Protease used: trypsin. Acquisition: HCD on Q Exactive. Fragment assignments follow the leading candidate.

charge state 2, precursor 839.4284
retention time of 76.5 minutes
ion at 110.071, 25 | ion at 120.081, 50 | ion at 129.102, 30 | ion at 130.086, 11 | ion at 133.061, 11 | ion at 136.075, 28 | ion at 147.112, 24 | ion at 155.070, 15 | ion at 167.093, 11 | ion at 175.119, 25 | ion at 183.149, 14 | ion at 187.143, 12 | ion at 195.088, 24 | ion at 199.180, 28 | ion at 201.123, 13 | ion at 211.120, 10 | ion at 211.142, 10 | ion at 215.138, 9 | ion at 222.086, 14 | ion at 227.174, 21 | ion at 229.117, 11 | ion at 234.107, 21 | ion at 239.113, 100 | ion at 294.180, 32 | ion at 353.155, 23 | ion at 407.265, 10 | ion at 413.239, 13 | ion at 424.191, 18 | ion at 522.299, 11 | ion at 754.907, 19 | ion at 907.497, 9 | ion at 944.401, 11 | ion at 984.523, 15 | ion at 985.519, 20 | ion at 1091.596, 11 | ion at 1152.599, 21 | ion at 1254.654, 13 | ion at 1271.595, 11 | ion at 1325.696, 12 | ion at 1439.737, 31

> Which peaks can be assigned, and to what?
- y1, 147.112
- y2, 294.180
- y3, 407.265
- y9, 1091.596
- y10, 1254.654
- y11, 1325.696
- y12, 1439.737
- b2, 239.113
- b3, 353.155
- b4, 424.191
- b8, 944.401
- b11, 1271.595
- y1-H2O, 129.102
- y1-NH3, 130.086
- a2, 211.120
- internal DL-CO, 201.123
- internal DL, 229.117
- imm H, 110.071
- imm F, 120.081
- imm Y, 136.075

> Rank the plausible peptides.
THNAYDLEVIDIFK (99%)

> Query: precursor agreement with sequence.
Calculated m/z: 839.4278; error: +0.8 ppm.

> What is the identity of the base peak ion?
m/z 239.113 is assigned as b2, that is, the first 2 residues (TH), charge 1+.

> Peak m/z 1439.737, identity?
Peak at m/z 1439.737, assigned y12: the last 12 residues (NAYDLEVIDIFK), charge 1+.